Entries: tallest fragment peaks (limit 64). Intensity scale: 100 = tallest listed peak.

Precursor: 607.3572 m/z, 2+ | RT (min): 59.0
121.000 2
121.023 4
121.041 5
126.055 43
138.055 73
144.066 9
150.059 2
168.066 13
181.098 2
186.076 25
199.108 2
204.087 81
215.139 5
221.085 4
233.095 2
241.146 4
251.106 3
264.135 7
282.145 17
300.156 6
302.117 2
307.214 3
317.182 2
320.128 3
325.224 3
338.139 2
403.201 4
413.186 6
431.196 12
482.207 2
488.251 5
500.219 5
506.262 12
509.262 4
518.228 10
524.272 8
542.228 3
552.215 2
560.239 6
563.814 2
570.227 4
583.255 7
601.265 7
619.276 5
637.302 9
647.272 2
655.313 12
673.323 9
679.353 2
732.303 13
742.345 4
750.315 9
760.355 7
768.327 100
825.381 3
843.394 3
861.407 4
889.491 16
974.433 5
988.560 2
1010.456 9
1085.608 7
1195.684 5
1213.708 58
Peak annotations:
307.21,b(3)-H2O
325.22,b(3)
679.35,y(6)
889.49,y(8)
988.56,y(9)
1085.61,y(10)
1213.71,precursor
Assignment: KPVPLNSGVRF, 90%
Molecular formula: C56H92N16O14 | Protein: N-myc-interactor (NMI, Q13287) | Position in protein: 138-148 | Observed mass: 1212.700 Da | Order not fixed by the main ion series: P4-L5, N6-F11

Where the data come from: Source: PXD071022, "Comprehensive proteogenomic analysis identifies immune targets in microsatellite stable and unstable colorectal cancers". Species: Homo sapiens. Conditions of this sample: material: primary tumor tissue (colon); clinical group: colorectal adenocarcinoma; extract: HLA class I peptides (W6/32 immunoprecipitation). Prep note: protease digestion skipped. Acquisition was done on Orbitrap Ascend.